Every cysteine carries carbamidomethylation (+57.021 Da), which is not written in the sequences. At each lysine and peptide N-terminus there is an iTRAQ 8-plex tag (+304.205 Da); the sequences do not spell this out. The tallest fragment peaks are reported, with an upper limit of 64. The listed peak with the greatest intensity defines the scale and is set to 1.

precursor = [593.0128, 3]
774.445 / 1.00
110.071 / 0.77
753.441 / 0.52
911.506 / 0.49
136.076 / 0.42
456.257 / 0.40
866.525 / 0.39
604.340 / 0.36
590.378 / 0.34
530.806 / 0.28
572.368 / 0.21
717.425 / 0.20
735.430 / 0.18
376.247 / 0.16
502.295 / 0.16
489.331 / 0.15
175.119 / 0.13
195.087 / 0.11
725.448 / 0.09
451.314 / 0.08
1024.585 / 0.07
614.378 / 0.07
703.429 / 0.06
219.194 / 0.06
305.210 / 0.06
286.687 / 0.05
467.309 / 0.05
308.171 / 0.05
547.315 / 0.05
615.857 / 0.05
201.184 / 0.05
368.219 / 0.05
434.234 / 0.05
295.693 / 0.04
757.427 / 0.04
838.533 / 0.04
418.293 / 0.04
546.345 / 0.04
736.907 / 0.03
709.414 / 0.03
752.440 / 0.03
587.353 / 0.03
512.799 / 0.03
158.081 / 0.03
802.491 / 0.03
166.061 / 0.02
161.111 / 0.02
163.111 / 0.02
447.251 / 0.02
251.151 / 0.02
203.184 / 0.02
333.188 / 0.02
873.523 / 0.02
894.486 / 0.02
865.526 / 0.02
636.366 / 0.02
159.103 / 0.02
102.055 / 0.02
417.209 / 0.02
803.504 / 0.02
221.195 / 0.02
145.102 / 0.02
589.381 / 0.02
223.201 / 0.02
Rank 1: ALTYIHGIGLTSAR
Posterior probability: 0.99
Mods: only the fixed ones
Molecular formula: C73[13C]7H133N22[15N]O22
Calculated monoisotopic mass: 1776.0201 Da
Error: -2.0 ppm
Intensity explained: 87%
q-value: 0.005
From protein: Small ribosomal subunit protein uS13c (rps13, A0T0J8)
Organism: Phaeodactylum tricornutum
Measured neutral mass: 1776.017 Da
Cleavage: one end was not made by the enzyme
Order taken from the database: S12-A13
Marked peaks:
175.119 → y1
333.188 → y3
434.234 → y4
547.315 → y5
604.340 → y6
717.425 → y7
774.445 → y8
911.506 → y9
456.257 → y9^2
1024.585 → y10
512.799 → y10^2
376.247 → b1
489.331 → b2
590.378 → b3
753.441 → b4
866.525 → b5
502.295 → b6^2
530.806 → b7^2
587.353 → b8^2
615.857 → b9^2
417.209 → y4-17
757.427 → y8-17
894.486 → y9-17
447.251 → y9-18^2
572.368 → b3-18
735.430 → b4-18
725.448 → a4
838.533 → a5
195.087 → internal HG
251.151 → internal IH
308.171 → internal IHG
110.071 → H immonium
136.076 → Y immonium
305.210 → tag ion

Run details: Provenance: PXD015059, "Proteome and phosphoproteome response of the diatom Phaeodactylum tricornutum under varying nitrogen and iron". Source organism: Phaeodactylum tricornutum. Sample details: material: cells. The peptides come from proteins digested with trypsin. Instrument for these spectra: LTQ Orbitrap Velos.